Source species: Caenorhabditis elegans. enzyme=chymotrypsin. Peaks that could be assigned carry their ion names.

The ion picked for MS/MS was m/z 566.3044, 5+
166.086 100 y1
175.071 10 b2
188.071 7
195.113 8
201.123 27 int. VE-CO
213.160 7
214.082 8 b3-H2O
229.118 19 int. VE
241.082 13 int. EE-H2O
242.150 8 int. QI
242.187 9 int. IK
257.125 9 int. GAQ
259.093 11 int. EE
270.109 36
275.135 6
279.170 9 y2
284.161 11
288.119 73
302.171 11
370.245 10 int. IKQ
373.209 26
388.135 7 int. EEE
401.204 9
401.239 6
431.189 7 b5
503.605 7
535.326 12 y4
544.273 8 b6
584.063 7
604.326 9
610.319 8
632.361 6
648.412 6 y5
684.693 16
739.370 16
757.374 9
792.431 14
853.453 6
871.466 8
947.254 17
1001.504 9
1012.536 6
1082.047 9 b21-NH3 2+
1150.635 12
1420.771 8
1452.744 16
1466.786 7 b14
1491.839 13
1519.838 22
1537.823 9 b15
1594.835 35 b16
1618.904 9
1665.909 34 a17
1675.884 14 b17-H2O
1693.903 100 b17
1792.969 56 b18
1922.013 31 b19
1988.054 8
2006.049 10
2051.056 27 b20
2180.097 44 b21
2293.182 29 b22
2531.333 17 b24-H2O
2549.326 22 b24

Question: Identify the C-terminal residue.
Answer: Phenylalanine (F).

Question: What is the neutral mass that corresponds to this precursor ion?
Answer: Neutral mass = 5 × (m/z − 1.00728) = 2826.486 Da.

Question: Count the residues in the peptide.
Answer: 26 residues.

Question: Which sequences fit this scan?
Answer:
#1 SSGAQIGKKNKTHEAGVVEEEIKQIF (prob. 99%)

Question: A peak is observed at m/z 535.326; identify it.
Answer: The peak at m/z 535.326 is the ion y4, which here means the last 4 residues (KQIF), charge 1+.

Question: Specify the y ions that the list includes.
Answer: y1, y2, y4 and y5.

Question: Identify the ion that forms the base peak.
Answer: That's b17 at m/z 1693.903, in other words the first 17 residues (SSGAQIGKKNKTHEAGV), charge 1+.